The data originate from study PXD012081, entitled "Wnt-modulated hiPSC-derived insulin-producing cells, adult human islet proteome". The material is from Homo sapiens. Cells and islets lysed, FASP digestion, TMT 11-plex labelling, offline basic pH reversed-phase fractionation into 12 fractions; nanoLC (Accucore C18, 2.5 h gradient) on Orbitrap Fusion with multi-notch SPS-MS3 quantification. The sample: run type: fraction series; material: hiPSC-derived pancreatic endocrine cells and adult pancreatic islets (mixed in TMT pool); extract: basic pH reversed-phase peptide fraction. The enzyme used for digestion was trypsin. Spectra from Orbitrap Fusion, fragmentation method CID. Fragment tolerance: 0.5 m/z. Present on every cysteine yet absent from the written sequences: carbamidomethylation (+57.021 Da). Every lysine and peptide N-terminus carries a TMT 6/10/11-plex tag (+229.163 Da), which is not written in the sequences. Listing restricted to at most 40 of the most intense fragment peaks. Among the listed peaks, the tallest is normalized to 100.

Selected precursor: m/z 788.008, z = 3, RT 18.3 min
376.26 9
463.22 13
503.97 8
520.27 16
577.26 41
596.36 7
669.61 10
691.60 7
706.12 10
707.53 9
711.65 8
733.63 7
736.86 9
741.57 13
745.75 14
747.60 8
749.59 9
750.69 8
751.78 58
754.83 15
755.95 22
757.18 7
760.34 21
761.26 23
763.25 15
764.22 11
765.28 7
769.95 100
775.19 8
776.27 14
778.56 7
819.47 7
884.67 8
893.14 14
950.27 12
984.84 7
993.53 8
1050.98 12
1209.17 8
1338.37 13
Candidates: {"QDCSNGCSAECTGEGGSK": "99%"}
Molecular formula: C84[13C]8H150N26[15N]2O38S3; Calculated mass: 2361.0037 Da; Explained intensity: 34%; Bonds covered: 9 of 17; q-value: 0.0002; Protein match: Isoform 5 of Branched-chain-amino-acid aminotransferase, cytosolic (BCAT1, P54687-5); Position in protein: 14-31; Species: Homo sapiens; Precursor neutral mass: 2361.002 Da; Stretches of unproven order: Q1-A9
Annotation: 376.26: y1; 463.22: y2; 520.27: y3; 577.26: y4; 596.36: b9-H2O²⁺; 669.61: b10²⁺; 706.12: y5; 749.59: b11²⁺; 755.95: y13-H2O²⁺; 763.25: y6; 893.14: b14²⁺; 950.27: b16²⁺; 984.84: b17-H2O²⁺; 1209.17: b9; 1338.37: b10